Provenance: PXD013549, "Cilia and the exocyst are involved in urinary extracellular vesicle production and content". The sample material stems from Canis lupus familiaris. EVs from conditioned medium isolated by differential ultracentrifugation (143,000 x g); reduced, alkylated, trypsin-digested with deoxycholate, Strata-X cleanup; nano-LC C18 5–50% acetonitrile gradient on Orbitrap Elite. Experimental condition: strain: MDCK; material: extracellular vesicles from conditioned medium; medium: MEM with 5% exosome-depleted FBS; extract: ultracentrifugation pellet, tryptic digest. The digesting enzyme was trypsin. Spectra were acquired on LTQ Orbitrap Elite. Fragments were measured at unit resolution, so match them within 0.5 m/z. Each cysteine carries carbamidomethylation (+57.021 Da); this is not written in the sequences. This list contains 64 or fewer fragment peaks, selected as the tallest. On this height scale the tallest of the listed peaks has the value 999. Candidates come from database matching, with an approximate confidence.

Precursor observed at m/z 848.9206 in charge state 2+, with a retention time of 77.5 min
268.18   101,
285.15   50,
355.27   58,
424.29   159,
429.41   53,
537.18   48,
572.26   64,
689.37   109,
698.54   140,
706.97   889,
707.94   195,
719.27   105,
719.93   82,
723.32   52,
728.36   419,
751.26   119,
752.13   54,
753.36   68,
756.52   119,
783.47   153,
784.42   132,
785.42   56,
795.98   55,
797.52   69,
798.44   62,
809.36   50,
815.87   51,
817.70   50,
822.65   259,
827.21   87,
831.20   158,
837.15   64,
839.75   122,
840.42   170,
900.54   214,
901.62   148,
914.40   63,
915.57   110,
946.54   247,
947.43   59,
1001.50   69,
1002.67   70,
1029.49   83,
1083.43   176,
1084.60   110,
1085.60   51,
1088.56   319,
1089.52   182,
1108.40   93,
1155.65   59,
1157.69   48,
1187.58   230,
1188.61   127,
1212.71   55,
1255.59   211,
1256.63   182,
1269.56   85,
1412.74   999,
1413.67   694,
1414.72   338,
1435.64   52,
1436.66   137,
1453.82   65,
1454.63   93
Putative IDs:
  LEGQDAHYNNLPTPK (confident)
Modified residues: none | Precursor error: +2.9 ppm | Share of listed intensity explained: 22% | Cleavages seen: 7 of 14 | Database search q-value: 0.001 | Source protein: Keratin, type I cytoskeletal 19 (KRT14, A0A8I3NXE8) | Protein's organism: Canis lupus | Observed mass: 1695.827 Da
Matched peaks:
268.18   101 unassigned,
285.15   50 unassigned,
355.27   58 unassigned,
424.29   159 y4-H2O,
429.41   53 unassigned,
537.18   48 unassigned,
572.26   64 unassigned,
689.37   109 unassigned,
698.54   140 unassigned,
706.97   889 unassigned,
707.94   195 unassigned,
719.27   105 unassigned,
719.93   82 unassigned,
723.32   52 a7,
728.36   419 unassigned,
751.26   119 b7,
752.13   54 b7 iso1,
753.36   68 unassigned,
756.52   119 unassigned,
783.47   153 y7,
784.42   132 unassigned,
785.42   56 unassigned,
795.98   55 unassigned,
797.52   69 unassigned,
798.44   62 unassigned,
809.36   50 unassigned,
815.87   51 unassigned,
817.70   50 unassigned,
822.65   259 unassigned,
827.21   87 unassigned,
831.20   158 unassigned,
837.15   64 unassigned,
839.75   122 prec-H2O++,
840.42   170 unassigned,
900.54   214 unassigned,
901.62   148 unassigned,
914.40   63 b8,
915.57   110 unassigned,
946.54   247 y8,
947.43   59 y8 iso1,
1001.50   69 unassigned,
1002.67   70 unassigned,
1029.49   83 unassigned,
1083.43   176 y9,
1084.60   110 y9 iso1,
1085.60   51 unassigned,
1088.56   319 unassigned,
1089.52   182 unassigned,
1108.40   93 unassigned,
1155.65   59 unassigned,
1157.69   48 unassigned,
1187.58   230 unassigned,
1188.61   127 unassigned,
1212.71   55 unassigned,
1255.59   211 b11,
1256.63   182 b11 iso1,
1269.56   85 y11,
1412.74   999 unassigned,
1413.67   694 unassigned,
1414.72   338 unassigned,
1435.64   52 b13-H2O,
1436.66   137 b13-NH3 or y13-H2O,
1453.82   65 b13,
1454.63   93 y13